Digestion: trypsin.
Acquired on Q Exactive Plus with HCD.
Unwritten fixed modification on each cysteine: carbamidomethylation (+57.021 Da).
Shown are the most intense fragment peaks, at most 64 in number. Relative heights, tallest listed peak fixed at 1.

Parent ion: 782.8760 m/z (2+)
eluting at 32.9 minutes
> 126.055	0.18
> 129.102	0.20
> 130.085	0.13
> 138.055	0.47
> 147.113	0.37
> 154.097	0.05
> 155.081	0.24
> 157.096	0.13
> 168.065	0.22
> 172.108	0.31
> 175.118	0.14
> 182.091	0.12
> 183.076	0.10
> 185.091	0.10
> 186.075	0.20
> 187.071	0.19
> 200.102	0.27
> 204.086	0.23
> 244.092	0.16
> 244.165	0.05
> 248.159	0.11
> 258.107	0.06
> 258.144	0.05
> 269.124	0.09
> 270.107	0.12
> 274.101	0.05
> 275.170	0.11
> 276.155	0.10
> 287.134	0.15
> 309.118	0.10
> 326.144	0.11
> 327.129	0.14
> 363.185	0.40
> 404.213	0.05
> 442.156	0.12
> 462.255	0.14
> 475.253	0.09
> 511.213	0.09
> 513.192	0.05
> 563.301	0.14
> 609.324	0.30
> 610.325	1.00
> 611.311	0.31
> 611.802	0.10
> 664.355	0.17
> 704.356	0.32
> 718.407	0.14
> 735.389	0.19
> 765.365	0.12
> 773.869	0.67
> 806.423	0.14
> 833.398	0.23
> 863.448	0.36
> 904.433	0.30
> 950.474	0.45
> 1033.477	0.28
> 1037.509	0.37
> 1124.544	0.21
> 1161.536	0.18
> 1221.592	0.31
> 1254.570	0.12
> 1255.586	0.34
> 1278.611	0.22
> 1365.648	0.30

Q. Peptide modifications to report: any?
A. Nope.

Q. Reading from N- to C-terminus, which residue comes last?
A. Lysine (K).

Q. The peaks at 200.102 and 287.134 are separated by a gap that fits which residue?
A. The residue matching the gap of 87.032 is serine (S), residue mass 87.032.

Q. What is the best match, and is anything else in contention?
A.
#1 QASGPSSSGAATTVSEK (99%)

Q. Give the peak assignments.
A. {"y1-18": 129.102, "y1-17": 130.085, "y1": 147.113, "GP internal": 155.081, "PS-28 internal": 157.096, "a2": 172.108, "b2-18": 182.091, "b2-17": 183.076, "PS internal": 185.091, "b2": 200.102, "y2-18": 258.144, "b3-18": 269.124, "b3-17": 270.107, "y2": 276.155, "b3": 287.134, "b4-18": 326.144, "b4-17": 327.129, "y3": 363.185, "y4": 462.255, "b6-17": 511.213, "y5": 563.301, "y6": 664.355, "y7": 735.389, "precursor-18^2+": 773.869, "y8": 806.423, "y9": 863.448, "y10": 950.474, "y11": 1037.509, "y12": 1124.544, "y13": 1221.592, "y14": 1278.611, "y15": 1365.648}

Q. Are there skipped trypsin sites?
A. No missed cleavages.

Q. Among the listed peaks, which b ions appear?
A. b2 and b3.

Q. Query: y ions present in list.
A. y1, y2, y3, y4, y5, y6, y7, y8, y9, y10, y11, y12, y13, y14 and y15.